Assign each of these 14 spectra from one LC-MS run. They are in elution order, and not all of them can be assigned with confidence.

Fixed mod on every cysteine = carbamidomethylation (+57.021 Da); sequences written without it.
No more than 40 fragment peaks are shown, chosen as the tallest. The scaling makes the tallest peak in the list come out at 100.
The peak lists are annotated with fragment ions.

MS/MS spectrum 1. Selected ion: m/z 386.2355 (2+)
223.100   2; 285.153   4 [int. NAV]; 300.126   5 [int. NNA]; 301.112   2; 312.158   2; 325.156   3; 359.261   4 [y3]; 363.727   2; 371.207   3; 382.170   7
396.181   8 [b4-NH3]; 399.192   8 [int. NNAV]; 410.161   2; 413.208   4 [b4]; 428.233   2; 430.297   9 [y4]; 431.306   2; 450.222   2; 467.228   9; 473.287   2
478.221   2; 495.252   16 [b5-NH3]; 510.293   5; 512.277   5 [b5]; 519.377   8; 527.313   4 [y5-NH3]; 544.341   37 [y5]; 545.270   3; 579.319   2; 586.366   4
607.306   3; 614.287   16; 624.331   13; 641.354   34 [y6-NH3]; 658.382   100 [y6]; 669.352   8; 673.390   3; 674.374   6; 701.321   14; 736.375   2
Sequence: LNNAVLK
Est. probability: 0.95
From protein: AMP-dependent synthetase/ligase domain-containing protein (PDIGIT_LOCUS10253, A0A9W4XQP1)

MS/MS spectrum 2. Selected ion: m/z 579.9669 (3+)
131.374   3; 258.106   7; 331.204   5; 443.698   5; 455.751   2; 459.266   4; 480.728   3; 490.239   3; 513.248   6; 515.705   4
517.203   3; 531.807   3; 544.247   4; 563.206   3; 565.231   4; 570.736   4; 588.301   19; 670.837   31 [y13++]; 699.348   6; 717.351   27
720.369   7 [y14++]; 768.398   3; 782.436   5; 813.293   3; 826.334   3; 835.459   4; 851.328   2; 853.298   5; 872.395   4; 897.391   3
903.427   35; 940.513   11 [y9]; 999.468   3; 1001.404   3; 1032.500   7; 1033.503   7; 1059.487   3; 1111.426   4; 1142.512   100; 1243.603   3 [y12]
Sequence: GAAVVPTDSPAATEKPAR
Est. probability: 0.45
Other contenders: none of these [0.55]

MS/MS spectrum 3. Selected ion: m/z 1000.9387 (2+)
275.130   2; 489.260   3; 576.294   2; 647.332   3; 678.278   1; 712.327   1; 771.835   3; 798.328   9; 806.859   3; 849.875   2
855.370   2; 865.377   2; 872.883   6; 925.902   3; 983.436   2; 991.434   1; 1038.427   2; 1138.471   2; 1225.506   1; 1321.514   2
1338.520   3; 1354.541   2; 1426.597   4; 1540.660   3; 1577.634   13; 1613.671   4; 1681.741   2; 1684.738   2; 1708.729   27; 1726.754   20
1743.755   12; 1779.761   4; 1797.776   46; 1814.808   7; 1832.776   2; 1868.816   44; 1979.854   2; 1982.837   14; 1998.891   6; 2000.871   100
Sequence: no confident match

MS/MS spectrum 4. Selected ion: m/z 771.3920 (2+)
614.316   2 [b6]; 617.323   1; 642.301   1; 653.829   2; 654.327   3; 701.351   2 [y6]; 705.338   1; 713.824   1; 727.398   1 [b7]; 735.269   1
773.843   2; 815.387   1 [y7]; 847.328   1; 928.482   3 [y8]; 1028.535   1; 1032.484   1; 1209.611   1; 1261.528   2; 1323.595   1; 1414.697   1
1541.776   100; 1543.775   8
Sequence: KEDAAVLNPSDNLR
Est. probability: 0.60
Other contenders: none of these [0.40]

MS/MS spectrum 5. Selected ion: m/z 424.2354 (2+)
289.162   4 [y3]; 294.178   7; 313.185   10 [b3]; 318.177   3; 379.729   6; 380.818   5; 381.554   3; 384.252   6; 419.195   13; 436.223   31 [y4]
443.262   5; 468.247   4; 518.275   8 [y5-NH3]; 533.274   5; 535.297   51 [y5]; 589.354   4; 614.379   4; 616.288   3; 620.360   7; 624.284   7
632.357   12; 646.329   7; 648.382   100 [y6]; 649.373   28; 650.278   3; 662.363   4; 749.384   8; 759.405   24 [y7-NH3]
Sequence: AQLVFGGR
Est. probability: 0.80
Other contenders: none of these [0.20]

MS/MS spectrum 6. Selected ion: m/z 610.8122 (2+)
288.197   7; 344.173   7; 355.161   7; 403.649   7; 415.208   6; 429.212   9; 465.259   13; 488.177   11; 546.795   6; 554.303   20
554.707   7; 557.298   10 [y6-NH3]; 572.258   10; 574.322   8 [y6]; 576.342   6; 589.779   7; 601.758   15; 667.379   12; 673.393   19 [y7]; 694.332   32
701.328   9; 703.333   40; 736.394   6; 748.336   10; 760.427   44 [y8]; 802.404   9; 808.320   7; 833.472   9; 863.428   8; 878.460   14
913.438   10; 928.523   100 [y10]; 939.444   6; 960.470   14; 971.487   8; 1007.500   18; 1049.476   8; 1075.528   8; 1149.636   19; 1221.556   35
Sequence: EYPASVASGALR
Est. probability: 0.80
Other contenders: none of these [0.20]

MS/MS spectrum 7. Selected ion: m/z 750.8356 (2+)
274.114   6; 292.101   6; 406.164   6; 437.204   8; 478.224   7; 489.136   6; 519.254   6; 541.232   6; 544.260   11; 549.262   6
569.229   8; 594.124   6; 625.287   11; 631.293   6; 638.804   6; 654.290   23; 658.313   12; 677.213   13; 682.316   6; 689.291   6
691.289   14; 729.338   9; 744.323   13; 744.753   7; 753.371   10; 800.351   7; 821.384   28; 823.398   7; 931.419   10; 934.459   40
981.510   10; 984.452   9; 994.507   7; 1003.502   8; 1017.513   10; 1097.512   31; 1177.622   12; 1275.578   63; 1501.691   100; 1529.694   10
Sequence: unidentified

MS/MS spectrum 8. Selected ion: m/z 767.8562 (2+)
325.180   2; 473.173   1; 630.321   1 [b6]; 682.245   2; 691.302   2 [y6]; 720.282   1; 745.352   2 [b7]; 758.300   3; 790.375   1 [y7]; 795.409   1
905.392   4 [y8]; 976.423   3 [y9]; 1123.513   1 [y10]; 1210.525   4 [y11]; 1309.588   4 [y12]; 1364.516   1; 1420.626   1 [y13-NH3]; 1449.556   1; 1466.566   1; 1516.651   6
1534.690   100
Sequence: PQVSFADVDNDTAR
Est. probability: 0.90

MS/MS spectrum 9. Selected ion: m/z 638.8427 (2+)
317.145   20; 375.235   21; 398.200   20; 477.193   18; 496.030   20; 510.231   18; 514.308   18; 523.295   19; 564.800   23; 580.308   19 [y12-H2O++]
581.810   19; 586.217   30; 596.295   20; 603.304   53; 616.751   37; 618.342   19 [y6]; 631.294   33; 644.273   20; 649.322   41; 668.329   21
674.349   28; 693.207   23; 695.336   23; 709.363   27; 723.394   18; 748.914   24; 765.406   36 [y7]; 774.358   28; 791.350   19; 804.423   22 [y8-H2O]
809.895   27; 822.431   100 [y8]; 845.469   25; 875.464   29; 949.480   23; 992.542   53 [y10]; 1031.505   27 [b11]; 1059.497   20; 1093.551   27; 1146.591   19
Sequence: VANGLGFESGVVK
Est. probability: 0.90
From protein: 6-phosphogluconate dehydrogenase NADP-binding domain-containing protein (PDIGIT_LOCUS609, A0A9W4U233)

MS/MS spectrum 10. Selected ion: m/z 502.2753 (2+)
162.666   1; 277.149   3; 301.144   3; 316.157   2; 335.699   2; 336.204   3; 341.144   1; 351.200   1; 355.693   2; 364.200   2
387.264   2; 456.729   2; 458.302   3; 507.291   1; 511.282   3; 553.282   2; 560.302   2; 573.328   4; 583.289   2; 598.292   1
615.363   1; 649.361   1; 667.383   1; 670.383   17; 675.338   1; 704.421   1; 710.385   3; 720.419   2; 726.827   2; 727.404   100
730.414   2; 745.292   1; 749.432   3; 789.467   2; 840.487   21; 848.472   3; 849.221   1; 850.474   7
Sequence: unidentified

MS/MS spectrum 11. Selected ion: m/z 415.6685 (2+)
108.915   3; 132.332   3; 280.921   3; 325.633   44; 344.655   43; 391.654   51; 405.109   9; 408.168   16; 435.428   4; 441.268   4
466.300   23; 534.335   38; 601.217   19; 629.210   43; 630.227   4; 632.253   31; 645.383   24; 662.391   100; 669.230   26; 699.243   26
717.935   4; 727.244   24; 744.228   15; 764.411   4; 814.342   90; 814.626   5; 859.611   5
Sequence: unidentified

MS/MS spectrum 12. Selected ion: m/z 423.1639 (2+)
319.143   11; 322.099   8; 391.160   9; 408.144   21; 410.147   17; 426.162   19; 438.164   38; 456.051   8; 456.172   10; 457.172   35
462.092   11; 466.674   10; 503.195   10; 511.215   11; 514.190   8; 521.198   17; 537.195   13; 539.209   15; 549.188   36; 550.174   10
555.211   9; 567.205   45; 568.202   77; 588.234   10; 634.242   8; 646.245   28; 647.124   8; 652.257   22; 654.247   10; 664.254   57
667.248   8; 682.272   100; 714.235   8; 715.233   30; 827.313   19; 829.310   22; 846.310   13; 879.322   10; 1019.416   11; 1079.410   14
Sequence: none found

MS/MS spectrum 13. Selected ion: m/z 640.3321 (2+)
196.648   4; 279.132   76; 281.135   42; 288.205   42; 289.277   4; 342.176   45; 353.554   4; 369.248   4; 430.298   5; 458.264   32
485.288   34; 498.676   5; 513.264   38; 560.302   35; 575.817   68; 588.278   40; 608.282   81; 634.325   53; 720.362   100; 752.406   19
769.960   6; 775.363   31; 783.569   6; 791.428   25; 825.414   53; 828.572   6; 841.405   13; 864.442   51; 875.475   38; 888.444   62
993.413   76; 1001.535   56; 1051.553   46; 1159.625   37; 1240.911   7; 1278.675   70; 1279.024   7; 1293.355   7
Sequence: none found

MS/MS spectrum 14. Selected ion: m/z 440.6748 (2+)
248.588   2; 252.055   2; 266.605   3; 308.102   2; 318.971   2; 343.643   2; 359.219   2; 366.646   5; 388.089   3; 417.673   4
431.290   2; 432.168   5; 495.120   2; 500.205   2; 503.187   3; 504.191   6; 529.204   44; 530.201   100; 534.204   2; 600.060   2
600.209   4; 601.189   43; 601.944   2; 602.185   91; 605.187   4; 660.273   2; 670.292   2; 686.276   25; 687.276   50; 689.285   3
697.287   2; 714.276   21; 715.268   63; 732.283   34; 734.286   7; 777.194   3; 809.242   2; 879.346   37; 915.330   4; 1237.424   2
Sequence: unassigned

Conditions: Sample origin: Periconia digitata. The enzyme used for digestion was trypsin. MS/MS acquired on timsTOF Pro.